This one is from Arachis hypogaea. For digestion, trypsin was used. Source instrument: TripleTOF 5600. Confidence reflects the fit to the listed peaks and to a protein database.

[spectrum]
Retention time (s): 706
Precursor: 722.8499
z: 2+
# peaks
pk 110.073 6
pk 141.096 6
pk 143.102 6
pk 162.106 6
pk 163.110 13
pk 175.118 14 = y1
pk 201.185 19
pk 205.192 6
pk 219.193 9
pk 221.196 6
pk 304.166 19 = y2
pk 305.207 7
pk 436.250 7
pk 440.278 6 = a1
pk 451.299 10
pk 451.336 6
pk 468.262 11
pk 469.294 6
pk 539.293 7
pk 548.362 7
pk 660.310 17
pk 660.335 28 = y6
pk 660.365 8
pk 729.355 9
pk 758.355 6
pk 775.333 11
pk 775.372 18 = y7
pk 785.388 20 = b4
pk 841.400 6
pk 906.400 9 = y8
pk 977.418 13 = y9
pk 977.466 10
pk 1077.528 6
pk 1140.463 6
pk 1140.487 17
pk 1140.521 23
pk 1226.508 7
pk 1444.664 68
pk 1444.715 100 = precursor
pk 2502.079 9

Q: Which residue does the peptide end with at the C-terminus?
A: Arginine (R).

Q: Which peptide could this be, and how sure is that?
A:
- (+304.21)-YAMN(+0.98)GGLEER	99%